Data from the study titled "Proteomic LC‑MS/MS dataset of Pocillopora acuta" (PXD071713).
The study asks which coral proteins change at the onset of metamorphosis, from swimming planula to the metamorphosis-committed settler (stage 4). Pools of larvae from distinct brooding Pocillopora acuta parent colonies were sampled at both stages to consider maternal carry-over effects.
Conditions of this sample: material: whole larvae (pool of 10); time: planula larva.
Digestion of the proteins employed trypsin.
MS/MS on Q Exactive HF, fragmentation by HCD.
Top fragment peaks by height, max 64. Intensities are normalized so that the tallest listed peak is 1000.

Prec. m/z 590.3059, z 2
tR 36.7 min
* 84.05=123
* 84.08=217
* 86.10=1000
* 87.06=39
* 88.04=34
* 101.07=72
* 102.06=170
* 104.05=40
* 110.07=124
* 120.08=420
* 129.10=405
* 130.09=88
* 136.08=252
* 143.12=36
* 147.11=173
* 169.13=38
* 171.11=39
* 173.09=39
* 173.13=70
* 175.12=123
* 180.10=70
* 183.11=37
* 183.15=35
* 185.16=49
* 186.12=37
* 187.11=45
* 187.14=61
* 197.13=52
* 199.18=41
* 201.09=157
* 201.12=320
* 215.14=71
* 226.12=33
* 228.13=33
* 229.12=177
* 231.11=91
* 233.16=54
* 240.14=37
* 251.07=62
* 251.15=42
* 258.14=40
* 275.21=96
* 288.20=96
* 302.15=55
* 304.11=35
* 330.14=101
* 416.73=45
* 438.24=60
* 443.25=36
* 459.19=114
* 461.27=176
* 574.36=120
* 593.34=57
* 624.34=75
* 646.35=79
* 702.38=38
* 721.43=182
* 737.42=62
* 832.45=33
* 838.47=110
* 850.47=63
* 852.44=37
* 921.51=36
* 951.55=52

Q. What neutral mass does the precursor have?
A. It comes to 1178.597 Da, via (m/z − 1.00728) × 2.

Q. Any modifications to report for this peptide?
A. Yes, the peptide has cyclisation to pyroglutamate on the N-terminus.

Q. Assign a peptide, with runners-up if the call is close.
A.
1. [Gln->pyro-Glu]-QFAEFLGEKK (confidence 99%)

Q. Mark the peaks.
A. 84.05 is a1, 84.08 is imm(K-NH3), 86.10 is imm(L/I), 101.07 is imm(Q), 102.06 is imm(E), 120.08 is imm(F), 129.10 is y1-H2O, 130.09 is y1-NH3, 143.12 is int(LG-CO), 147.11 is y1, 171.11 is int(LG), 173.09 is int(AE-CO), 201.09 is int(AE), 231.11 is a2, 240.14 is int(EK-H2O), 258.14 is int(EK), 275.21 is y2, 302.15 is a3, 330.14 is b3, 416.73 is y7-H2O++, 459.19 is b4, 461.27 is y4, 574.36 is y5, 721.43 is y6, 832.45 is y7-H2O, 850.47 is y7, 921.51 is y8
Probable second peptide in the scan: DLLTLSVYQK [z=2] - 229.12 is b2, 438.24 is y3, 624.34 is y5, 737.42 is y6, 838.47 is y7, 951.55 is y8